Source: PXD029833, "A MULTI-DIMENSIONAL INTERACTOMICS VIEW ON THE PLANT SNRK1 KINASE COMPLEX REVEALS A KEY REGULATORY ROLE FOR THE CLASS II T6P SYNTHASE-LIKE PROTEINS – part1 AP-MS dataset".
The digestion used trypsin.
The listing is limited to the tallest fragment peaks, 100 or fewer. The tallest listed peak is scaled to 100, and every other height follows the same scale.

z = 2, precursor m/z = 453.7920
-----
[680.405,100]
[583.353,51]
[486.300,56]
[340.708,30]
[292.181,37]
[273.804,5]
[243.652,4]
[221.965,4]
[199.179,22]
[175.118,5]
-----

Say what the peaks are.
y1 175.118, a2 199.179, y4++ 243.652, y5++ 292.181, y6++ 340.708, y4 486.300, y5 583.353, y6 680.405

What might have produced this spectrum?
{"IIPPPITR": "99%"}

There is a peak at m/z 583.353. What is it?
Peak m/z 583.353 -> y5: the last 5 residues (PPITR), charge 1+.

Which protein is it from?
Protein SUPPRESSOR OF K(+) TRANSPORT GROWTH DEFECT 1 (SKD1, Q9ZNT0), residues 395 to 402.